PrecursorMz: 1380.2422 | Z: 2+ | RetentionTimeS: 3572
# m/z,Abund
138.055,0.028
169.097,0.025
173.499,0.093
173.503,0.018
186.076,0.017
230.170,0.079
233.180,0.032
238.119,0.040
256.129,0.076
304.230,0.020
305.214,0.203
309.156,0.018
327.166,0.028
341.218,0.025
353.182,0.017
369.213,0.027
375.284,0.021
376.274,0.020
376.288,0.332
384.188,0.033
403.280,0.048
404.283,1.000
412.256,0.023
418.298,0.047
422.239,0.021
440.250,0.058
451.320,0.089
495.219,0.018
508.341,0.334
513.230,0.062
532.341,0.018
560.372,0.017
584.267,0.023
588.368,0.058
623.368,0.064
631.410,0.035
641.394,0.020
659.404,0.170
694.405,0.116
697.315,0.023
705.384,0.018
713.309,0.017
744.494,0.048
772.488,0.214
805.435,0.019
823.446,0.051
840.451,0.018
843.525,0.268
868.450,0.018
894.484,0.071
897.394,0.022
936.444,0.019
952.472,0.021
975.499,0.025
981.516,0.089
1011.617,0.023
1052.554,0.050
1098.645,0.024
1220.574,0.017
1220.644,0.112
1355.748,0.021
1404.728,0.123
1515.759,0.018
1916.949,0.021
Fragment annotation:
- int(AP), 169.097
- int(PSA-H2O), 238.119
- int(PSA), 256.129
- cleaved tag, 305.214
- int(APAS), 327.166
- int(PSPA), 353.182
- int(PSAL), 369.213
- a1, 376.288
- int(PASQ), 384.188
- b1, 404.283
- int(PSALA), 440.250
- y1, 451.320
- y2, 508.341
- int(PASQE), 513.230
- a3, 560.372
- b3, 588.368
- y3, 623.368
- a4, 631.410
- b4-H2O, 641.394
- b4, 659.404
- y4, 694.405
- a5, 744.494
- b5, 772.488
- y5-H2O, 805.435
- y5, 823.446
- b6, 843.525
- y6, 894.484
- y7, 981.516
- b8, 1011.617
- y8, 1052.554
- b9, 1098.645
- y10, 1220.644
- b11, 1355.748
- y12, 1404.728
- y13-H2O, 1515.759
- y17, 1916.949
Potential peptides:
1. (+304.21)-VPSALAPASQEPSPAASAEADGK(+304.21): 99%
Elemental formula: C107[13C]14H197N27[15N]4O41
Calculated mass: 2758.4634 Da
Mass error: +2.3 ppm
Share of listed intensity explained: 84%
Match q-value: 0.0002
Protein match: Dynamin-1-like protein (Dnm1l, O35303)
Residues: 549-571
Residues whose order the peaks leave open: P2-S3, P7-A8, Q10-E11, P12-S13, P14-A15

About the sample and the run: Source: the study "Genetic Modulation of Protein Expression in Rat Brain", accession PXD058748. The sample was taken from Rattus norvegicus. The digesting enzyme was trypsin. The peptide ions were fragmented by HCD; the mass spectrometer was Orbitrap Fusion.